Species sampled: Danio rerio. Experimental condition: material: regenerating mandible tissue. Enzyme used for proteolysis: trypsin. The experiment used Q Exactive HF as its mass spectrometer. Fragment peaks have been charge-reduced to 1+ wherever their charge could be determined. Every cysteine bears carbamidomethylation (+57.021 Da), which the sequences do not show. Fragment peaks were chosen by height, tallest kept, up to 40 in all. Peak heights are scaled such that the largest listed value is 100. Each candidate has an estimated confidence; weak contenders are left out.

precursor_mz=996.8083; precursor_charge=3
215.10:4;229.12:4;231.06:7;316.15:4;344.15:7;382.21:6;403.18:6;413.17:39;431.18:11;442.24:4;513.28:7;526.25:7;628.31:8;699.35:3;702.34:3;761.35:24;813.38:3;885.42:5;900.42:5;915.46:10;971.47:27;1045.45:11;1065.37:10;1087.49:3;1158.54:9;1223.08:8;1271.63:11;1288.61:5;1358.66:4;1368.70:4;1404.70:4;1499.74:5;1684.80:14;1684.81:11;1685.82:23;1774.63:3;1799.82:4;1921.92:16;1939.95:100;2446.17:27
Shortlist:
  DDLSLPNGLTYDPQTSLLCWADAGTHK	very high, 99%
Modified residues: only the fixed ones | Molecular formula: C130H198N34O45S | Calculated monoisotopic mass: 2987.3971 Da | Error: +2.0 ppm | Cleavages seen: 15 of 26 | Species: Danio rerio
Fragment annotation: 231.06 b2 | 316.15 a3 | 344.15 b3 | 382.21 internal-LPNG | 403.18 a4 | 413.17 b4-H2O | 431.18 b4 | 442.24 y4 | 513.28 y5 | 526.25 b5-H2O | 628.31 y6 | 699.35 y7 | 885.42 y8 | 900.42 y16++ | 1045.45 y9 | 1158.54 y10 | 1223.08 y22++ | 1271.63 y11 | 1358.66 y12 | 1684.81 y15 | 1799.82 y16